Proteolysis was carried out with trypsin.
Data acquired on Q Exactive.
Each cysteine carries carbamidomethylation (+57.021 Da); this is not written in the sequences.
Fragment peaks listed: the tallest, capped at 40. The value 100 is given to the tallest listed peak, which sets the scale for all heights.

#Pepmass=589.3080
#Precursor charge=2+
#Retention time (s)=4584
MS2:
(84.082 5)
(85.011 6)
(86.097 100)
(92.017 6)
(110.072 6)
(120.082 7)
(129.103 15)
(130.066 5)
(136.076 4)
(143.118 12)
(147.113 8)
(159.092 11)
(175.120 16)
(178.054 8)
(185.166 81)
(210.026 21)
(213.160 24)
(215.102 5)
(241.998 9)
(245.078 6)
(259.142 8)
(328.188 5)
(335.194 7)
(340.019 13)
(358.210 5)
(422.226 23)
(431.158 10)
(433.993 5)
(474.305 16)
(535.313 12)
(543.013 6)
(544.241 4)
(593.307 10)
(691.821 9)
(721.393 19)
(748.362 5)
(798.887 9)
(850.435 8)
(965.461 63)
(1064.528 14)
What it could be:
1. IVDEWISSTK: 99%
Mods: none
Formula: C53H84N12O18
Calculated monoisotopic mass: 1176.6027 Da
Share of listed intensity explained: 69%
Bonds covered: 8 of 9
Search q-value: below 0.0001
Neutral mass: 1176.601 Da
Stretches of unproven order: S8-T9
Ion assignments: imm L/I (86.097), a2 (185.166), y8 (965.461), b2 (213.160), y4 (422.226), y6 (721.393), y1-H2O (129.103), y9 (1064.528), y5 (535.313), imm W (159.092), int(DEW) (431.158), y7 (850.435), y1 (147.113), y3 (335.194), int(DE) (245.078), b3 (328.188), imm K-NH3 (84.082), int(VD) (215.102), int(DEWI) (544.241)